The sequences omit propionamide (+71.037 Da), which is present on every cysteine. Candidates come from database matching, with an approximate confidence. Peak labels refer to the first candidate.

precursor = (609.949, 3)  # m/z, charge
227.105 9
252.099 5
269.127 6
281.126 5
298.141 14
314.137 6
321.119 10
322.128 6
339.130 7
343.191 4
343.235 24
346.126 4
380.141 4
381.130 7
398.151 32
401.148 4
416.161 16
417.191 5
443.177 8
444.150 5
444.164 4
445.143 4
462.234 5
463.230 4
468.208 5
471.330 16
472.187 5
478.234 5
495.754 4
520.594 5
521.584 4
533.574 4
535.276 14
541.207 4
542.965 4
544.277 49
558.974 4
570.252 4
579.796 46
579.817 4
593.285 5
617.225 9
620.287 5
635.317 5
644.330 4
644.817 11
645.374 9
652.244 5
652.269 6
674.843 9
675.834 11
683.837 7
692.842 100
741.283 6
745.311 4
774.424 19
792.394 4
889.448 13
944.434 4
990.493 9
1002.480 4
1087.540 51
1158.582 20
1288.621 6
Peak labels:
y3 +PVK	343.235
y4 +K	471.330
y5 +C	645.374
y6 +E	774.424
y7 +D	889.448
y8 +T	990.493
y8(2+)	495.754
y9 +P	1087.540
y9(2+)	544.277
y10 +A	1158.582
y10(2+)	579.796
y12(2+) +PE	692.842
b4	444.150
b5 +P	541.207
b7 +EA	741.283
y9-H2O(2+)	535.276
y11-H2O(2+)	635.317
y12-H2O(2+)	683.837
b3-H2O	252.099
b6-H2O	652.244
a4	416.161
internal PE	227.105
internal PEA	298.141
internal PTD	314.137
internal TDE	346.126
internal CPE	401.148
internal PTDE	443.177
internal CPEA	472.187
internal PTDEC	617.225
Putative IDs:
- [-18.0106]-EGTCPEAPTDECKPVK [moderate, 70%]

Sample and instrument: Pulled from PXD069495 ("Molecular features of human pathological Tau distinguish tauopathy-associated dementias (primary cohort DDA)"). The sample analysed here came from Homo sapiens. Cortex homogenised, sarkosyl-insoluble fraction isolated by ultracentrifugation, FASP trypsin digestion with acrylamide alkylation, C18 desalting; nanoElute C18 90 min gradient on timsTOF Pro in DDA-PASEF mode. The sample: material: cerebral cortex; clinical group: Alzheimer disease; extract: sarkosyl-insoluble fraction. Proteolytic enzyme: trypsin. The instrument in this experiment was timsTOF Pro.